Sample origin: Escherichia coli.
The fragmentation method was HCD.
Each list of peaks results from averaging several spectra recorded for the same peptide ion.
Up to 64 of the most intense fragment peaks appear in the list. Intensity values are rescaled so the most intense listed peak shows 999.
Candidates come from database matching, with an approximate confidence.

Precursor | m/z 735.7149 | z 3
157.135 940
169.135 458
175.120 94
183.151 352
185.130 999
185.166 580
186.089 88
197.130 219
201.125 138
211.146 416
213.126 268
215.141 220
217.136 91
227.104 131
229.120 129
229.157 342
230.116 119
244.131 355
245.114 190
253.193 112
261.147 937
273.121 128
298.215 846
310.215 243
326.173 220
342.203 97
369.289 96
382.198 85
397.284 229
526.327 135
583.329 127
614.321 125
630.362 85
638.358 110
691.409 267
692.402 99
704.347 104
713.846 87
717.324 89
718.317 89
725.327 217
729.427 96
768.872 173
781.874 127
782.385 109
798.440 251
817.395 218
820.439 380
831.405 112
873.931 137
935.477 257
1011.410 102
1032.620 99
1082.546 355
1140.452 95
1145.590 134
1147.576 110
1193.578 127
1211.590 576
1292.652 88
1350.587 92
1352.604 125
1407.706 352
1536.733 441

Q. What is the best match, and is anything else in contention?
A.
1. AILVESGQPVEFDEPLVVIE + a sodium ion in place of a proton (+21.982 Da) (site open) - 99%

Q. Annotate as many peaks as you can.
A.
- 157.135: a2
- 169.135: internal PV-CO
- 183.151: internal PL-CO
- 185.130: b2
- 186.089: internal GQ
- 197.130: internal PV
- 201.125: internal VE-CO
- 211.146: internal PL
- 229.120: internal VE
- 261.147: y2
- 273.121: internal SGQ
- 298.215: b3
- 310.215: internal PLV
- 326.173: internal PVE
- 342.203: y3-H2O
- 369.289: a4
- 397.284: b4
- 526.327: b5
- 798.440: b8
- 935.477: y8
- 1082.546: y9
- 1193.578: y10-H2O
- 1211.590: y10
- 1292.652: y11-H2O
- 1407.706: y12
- 1536.733: b14

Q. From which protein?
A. Biotin carboxyl carrier protein of acetyl-CoA carboxylase (accB, P0ABD8), residues 137 to 156.

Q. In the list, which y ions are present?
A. y2, y8, y9, y10 and y12.